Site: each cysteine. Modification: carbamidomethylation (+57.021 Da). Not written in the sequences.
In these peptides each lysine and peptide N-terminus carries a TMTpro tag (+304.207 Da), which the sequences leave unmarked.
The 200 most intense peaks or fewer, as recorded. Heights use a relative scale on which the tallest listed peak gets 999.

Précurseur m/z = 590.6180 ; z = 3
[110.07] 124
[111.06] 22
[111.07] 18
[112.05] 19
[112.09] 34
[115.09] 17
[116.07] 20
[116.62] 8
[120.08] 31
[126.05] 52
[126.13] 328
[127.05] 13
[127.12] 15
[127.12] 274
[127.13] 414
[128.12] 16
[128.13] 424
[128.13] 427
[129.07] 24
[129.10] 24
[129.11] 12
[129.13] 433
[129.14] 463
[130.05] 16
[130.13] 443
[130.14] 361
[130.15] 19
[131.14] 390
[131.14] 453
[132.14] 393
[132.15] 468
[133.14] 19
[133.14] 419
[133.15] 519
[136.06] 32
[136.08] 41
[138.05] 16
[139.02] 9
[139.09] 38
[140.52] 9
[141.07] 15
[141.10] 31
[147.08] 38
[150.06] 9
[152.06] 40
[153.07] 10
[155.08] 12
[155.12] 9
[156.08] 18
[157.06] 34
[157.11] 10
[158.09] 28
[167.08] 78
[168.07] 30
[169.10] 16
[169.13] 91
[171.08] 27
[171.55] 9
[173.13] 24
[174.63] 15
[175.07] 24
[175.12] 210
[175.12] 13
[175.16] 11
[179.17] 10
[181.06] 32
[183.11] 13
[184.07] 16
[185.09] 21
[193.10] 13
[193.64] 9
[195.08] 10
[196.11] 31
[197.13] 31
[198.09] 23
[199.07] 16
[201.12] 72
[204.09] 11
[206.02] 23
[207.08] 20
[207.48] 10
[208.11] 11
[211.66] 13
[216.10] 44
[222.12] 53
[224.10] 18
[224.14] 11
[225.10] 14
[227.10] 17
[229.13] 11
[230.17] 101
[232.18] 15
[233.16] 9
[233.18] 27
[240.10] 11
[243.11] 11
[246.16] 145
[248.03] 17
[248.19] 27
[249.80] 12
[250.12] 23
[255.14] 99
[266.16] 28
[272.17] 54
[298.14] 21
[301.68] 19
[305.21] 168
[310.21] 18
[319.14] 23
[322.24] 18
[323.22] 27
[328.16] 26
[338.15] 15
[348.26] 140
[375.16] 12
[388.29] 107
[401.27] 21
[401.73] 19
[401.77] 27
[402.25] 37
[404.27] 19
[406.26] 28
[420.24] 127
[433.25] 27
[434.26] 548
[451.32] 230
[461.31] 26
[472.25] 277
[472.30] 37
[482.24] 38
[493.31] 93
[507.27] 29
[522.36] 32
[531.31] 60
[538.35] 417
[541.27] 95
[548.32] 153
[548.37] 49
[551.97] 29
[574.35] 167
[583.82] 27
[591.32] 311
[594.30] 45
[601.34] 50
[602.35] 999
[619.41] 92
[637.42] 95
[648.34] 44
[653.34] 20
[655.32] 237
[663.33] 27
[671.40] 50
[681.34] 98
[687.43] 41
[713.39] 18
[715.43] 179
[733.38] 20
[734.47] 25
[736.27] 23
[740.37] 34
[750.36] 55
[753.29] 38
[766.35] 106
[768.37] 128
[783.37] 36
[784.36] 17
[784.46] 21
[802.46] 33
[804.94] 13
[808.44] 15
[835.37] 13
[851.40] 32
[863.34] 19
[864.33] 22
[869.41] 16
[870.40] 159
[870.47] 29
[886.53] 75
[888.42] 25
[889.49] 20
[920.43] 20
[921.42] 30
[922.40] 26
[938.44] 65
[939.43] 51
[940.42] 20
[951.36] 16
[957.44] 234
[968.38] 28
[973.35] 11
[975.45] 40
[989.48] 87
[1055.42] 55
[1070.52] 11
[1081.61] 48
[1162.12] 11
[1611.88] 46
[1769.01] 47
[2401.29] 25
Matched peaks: 175.12 y1 +R, 246.16 y2 +A, 472.25 y4 +PE, 753.29 y6 +NS(+79.97), 968.38 y8 +SQ, 1055.42 y9 +S, 434.26 b1 +E, 531.31 b2 +P, 602.35 b3 +A, 715.43 b4 +I, 802.46 b5 +S, 889.49 b6 +S, 157.11 y1-18, 158.09 y1-17, 229.13 y2-17, 541.27 y5-98, 655.32 y6-98, 736.27 y6-17, 328.16 y6-98^2, 783.37 y7-98, 863.34 y7-18, 864.33 y7-17, 870.40 y8-98, 951.36 y8-17, 957.44 y9-98, 1070.52 y10-98, 784.46 b5-18, 406.26 a1, 574.35 a3, 687.43 a4, 141.10 int. PA-28, 147.08 int. SS-28, 157.06 int. SS-18, 169.10 int. PA, 173.13 int. IS-28, 175.07 int. SS, 183.11 int. IS-18, 198.09 int. SQ-18, 201.12 int. IS, 216.10 int. SQ, 227.10 int. PE, 243.11 int. QN, 298.14 int. PEA, 112.09 imm(R-17), 129.11 imm(R), 305.21 intact tag, 126.13 reporter ion, 127.12 reporter ion, 127.12 reporter ion, 127.13 reporter ion, 128.12 reporter ion, 128.13 reporter ion, 128.13 reporter ion, 129.13 reporter ion, 129.14 reporter ion, 130.13 reporter ion, 130.14 reporter ion, 130.15 reporter ion, 131.14 reporter ion, 131.14 reporter ion, 132.14 reporter ion, 132.15 reporter ion, 133.14 reporter ion, 133.14 reporter ion, 133.15 reporter ion
Proposed peptide: EPAISSQNS(+79.97)PEAR
How sure: 0.99
Also possible: n/a
Elemental formula: C64[13C]7H118N19[15N]2O29P; Precursor mass error: +0.2 ppm; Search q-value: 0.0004; Taxon: Rattus norvegicus; Observed mass: 1768.832 Da

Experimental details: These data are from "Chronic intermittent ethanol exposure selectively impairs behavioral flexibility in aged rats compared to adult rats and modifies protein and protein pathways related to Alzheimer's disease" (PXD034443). Organism: Rattus norvegicus. Hippocampus homogenized in 8 M urea/HEPES by sonication, reduced with TCEP, alkylated with iodoacetamide, trypsin digested; TMTpro labelled, fractionated, phosphopeptides enriched for phospho runs; analysed on Q Exactive HF. Enzyme used for proteolysis: trypsin. Recorded on Q Exactive HF.